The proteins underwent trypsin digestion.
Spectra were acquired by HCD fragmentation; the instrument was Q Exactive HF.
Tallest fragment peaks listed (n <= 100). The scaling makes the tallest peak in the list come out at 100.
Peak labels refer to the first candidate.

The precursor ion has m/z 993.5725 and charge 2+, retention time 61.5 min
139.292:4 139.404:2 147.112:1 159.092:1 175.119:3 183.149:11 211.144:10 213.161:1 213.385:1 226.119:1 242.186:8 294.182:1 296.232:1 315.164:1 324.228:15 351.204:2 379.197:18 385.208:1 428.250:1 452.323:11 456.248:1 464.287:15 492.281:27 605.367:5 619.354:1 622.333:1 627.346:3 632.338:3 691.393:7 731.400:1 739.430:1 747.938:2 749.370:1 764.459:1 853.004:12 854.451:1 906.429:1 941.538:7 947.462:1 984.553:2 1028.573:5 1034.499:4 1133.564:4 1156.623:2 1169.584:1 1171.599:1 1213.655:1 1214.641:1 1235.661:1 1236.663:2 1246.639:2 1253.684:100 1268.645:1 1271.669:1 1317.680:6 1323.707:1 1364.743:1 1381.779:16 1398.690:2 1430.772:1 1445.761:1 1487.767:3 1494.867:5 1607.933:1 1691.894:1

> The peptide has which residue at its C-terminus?
Residue: arginine (R).

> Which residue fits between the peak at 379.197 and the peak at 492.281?
The interval measures 113.084 and matches leucine or isoleucine (L/I), residue mass 113.084.

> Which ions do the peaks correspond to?
175.119	y_1
183.149	internal-PL-CO
211.144	internal-PL
213.161	internal-IV
226.119	internal-PQ
242.186	internal-LK
315.164	internal-VGTG
324.228	internal-PLL
351.204	a_4
379.197	b_4
452.323	internal-PLLK
464.287	a_5
492.281	b_5
605.367	b_6
627.346	y_12++
632.338	y_6
691.393	y_13++
731.400	y_7
747.938	y_14++
853.004	y_16++
941.538	y_9
1028.573	y_10
1156.623	y_11
1236.663	y_12-NH3
1253.684	y_12
1364.743	y_13-NH3
1381.779	y_13
1494.867	y_14
1607.933	y_15

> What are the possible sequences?
[Gln->pyro-Glu]-QAVPLLKPQSPIVGTGLER - confident, 99%

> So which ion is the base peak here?
m/z 1253.684 is assigned as y_12, that is, the last 12 residues (PQSPIVGTGLER), charge 1+.

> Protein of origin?
DNA-directed RNA polymerase subunit beta (rpoB, A0ABY0U2M5, Maribacter dokdonensis), residues 649 to 667 (not unique: other genes encoding it, 1).

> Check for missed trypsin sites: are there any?
Missed sites: 0.